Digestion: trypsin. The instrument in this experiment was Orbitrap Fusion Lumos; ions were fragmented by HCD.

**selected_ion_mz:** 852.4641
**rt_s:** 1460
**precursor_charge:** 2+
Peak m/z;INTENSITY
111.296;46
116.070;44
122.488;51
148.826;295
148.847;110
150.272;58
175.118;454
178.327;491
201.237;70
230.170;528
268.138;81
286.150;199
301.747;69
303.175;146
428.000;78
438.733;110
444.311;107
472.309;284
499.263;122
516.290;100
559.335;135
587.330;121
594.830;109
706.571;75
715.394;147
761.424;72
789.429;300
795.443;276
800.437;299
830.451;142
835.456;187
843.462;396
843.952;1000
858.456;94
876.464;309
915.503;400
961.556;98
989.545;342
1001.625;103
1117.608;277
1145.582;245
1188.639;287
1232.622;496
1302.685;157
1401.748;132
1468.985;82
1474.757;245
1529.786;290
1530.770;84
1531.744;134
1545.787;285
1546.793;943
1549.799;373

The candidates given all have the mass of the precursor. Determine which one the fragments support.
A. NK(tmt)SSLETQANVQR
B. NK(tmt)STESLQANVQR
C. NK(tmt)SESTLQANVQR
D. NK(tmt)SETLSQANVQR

B - NK(tmt)STESLQANVQR. Matched b and y fragment ions: 17 for A, 21 for B, 19 for C and 19 for D.

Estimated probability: 99%
What each peak is: 175.118: y1, 303.175: y2, 516.290: y4, 587.330: y5, 715.394: y6, 915.503: y8, 1145.582: y10, 1232.622: y11, 795.443: y12++, 472.309: b2, 559.335: b3, 789.429: b5, 876.464: b6, 438.733: b6++, 989.545: b7, 1117.608: b8, 1188.639: b9, 594.830: b9++, 1302.685: b10, 1401.748: b11, 1529.786: b12, 286.150: y2-NH3, 499.263: y4-NH3, 858.456: b6-H2O, 444.311: a2, 961.556: a7, 843.462: precursor-H2O++, 843.952: precursor-NH3++, 230.170: whole tag